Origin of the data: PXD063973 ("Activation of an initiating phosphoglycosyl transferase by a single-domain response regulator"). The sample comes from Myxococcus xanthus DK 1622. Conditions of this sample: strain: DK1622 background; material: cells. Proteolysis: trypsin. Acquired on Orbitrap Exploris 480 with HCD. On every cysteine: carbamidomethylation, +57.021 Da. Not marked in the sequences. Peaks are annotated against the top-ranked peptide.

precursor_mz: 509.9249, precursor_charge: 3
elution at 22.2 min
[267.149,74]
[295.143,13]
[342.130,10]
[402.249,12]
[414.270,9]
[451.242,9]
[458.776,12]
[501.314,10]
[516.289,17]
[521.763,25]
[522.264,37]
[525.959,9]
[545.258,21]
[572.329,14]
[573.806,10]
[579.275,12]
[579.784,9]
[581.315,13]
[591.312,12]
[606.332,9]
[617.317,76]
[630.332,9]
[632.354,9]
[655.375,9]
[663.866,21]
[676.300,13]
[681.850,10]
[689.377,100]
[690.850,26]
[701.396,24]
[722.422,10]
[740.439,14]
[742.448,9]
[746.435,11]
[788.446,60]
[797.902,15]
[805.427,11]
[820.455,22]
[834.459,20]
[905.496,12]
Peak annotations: 689.377 -> y6, 617.317 -> y11 2+, 267.149 -> a2, 788.446 -> y7, 690.850 -> y12 2+, 516.289 -> y9 2+, 295.143 -> b2, 458.776 -> y8 2+, 402.249 -> y3, 573.806 -> y10 2+, 681.850 -> y12-H2O 2+, 501.314 -> y4, 632.354 -> y5
Peptide: FFSDDKVGMVQVR
Reliability: 0.99
Modifications: none
Share of listed intensity explained: 52%
Protein match: Glycosyl transferase, group 2 (MXAN_5740, Q1D0E6)
Residues: 161-173
Organism: Myxococcus xanthus
Cleavage: one end was not made by the enzyme
Residues the ladder does not order: Q11-R13